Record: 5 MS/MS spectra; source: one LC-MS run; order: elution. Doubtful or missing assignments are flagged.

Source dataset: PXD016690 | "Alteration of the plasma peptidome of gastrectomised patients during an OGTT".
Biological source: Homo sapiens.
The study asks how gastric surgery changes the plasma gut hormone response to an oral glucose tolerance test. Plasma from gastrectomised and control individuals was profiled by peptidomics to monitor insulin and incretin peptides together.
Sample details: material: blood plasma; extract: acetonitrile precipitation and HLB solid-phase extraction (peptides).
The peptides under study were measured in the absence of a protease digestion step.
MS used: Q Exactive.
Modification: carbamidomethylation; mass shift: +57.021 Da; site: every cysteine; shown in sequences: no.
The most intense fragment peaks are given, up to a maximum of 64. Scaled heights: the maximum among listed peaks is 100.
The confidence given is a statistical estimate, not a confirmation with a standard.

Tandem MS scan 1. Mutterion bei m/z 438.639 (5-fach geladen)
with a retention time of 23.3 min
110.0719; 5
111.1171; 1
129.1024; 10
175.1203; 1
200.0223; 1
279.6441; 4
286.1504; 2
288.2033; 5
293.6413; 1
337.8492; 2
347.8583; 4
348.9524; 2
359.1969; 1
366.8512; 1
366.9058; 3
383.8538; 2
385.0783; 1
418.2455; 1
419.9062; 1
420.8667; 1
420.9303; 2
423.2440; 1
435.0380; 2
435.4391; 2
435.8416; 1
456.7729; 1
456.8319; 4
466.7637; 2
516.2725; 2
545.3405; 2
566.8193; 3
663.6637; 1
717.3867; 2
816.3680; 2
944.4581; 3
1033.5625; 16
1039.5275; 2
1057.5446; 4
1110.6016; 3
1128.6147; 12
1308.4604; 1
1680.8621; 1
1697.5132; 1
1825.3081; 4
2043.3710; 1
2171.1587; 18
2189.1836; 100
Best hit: REYHTEKLVTSKGDKELR - 0.99
Chemical formula: C94H157N29O31; Share of listed intensity explained: 22%; Bonds covered: 12 of 17
Marked peaks: 1033.5625: y9 | 110.0719: immonium H | 288.2033: y2 | 1057.5446: b8 | 566.8193: y10^2 | 944.4581: b7 | 717.3867: y6 | 286.1504: b2 | 435.0380: precursor-H2O^5 | 1039.5275: b8-H2O | 466.7637: y8^2 | 545.3405: y4 | 816.3680: b6 | 293.6413: b4^2 | 423.2440: y7^2 | 175.1203: y1 | 359.1969: y6^2

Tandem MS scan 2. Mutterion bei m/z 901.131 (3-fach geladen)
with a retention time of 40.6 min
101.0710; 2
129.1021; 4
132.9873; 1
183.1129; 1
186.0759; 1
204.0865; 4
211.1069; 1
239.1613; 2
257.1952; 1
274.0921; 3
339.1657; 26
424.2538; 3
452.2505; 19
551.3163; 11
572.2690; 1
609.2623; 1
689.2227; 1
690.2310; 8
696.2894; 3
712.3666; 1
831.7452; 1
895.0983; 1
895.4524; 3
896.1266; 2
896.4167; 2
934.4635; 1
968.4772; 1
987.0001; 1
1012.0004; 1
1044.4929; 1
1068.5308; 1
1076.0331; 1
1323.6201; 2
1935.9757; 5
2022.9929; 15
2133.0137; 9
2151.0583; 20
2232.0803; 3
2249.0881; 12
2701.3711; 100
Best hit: KKKGSPYGSAEAQKTDCWKQIKY - 0.60 / something unlisted - 0.40
Marked peaks: 2701.3711: precursor | 2151.0583: b19 | 551.3163: y4 | 129.1021: b2^2 | 895.4524: precursor-NH3^3 | 101.0710: immonium Q | 1076.0331: b19^2 | 257.1952: b2

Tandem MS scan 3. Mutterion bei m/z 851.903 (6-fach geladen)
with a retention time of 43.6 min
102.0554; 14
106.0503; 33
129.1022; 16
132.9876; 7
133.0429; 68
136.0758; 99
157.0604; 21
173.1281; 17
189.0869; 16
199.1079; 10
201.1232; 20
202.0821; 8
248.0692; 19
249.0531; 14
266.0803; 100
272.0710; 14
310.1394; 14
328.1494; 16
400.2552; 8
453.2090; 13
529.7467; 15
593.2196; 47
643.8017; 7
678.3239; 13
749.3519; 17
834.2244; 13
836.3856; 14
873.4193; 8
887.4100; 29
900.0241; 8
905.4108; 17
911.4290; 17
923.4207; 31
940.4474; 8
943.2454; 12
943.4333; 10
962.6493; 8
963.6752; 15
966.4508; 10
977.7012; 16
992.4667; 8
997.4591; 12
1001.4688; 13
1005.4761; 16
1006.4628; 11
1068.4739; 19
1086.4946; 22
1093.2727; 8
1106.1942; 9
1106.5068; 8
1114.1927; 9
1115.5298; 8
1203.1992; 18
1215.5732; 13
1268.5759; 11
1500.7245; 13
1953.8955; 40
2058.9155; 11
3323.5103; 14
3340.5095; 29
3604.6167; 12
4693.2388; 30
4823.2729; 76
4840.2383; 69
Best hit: none found

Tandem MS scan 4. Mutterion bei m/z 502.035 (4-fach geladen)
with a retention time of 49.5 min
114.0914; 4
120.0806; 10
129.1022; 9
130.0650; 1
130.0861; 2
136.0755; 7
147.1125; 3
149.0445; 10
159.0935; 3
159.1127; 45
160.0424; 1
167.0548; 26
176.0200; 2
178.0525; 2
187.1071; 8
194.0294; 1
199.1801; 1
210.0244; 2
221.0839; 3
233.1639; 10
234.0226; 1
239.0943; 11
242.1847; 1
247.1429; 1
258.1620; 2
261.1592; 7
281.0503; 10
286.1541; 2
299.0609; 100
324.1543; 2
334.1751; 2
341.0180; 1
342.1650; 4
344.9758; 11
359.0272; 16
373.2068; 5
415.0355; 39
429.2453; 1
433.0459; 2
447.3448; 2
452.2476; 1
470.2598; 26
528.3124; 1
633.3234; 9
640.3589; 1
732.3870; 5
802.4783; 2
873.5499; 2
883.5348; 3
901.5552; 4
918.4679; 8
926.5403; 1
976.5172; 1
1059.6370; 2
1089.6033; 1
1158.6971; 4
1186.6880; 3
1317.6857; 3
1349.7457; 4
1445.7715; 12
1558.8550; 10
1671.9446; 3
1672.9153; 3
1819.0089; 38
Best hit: SVFLIKGDKVWVYPPEK - 0.99
Chemical formula: C98H149N21O24; Share of listed intensity explained: 41%; Bonds covered: 11 of 16
Marked peaks: 159.1127: a2 | 1819.0089: y15 | 470.2598: y4 | 1445.7715: y12 | 120.0806: immonium F | 1558.8550: y13 | 633.3234: y5 | 129.1022: y1-H2O | 187.1071: b2 | 918.4679: y7 | 136.0755: immonium Y | 373.2068: y3 | 732.3870: y6 | 159.0935: immonium W | 147.1125: y1 | 1317.6857: y11 | 1671.9446: y14 | 130.0861: y1-NH3 | 324.1543: int PPE | 334.1751: b3 | 452.2476: y4-H2O | 429.2453: b4-H2O

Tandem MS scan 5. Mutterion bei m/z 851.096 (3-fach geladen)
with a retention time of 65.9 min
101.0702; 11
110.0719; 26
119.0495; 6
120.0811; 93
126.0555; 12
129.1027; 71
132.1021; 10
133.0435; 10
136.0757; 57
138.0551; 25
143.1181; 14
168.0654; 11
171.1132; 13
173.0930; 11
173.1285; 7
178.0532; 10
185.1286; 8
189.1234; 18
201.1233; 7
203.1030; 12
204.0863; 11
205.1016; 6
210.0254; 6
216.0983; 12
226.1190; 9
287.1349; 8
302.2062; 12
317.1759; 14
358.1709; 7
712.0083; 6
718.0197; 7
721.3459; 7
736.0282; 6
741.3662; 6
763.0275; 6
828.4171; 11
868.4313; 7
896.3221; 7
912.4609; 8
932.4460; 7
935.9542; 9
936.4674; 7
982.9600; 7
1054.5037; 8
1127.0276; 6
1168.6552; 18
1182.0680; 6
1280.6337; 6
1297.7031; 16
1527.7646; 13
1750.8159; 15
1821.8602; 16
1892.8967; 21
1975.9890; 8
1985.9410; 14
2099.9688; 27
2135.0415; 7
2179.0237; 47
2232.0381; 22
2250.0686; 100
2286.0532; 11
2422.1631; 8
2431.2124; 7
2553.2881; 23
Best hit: DDKETCFAEEGKKLVAASQAALGL - 0.90
Chemical formula: C109H179N29O39S; Share of listed intensity explained: 41%; Bonds covered: 8 of 23
Marked peaks: 2250.0686: b21 | 120.0811: immonium F | 2179.0237: b20 | 2232.0381: b21-H2O | 1892.8967: b17 | 189.1234: y2 | 1821.8602: b16 | 1750.8159: b15 | 171.1132: y2-H2O | 302.2062: y3 | 101.0702: immonium Q | 132.1021: y1 | 133.0435: immonium C(cam) | 1054.5037: b19^2 | 287.1349: int ASQ | 358.1709: int AASQ | 1182.0680: b22^2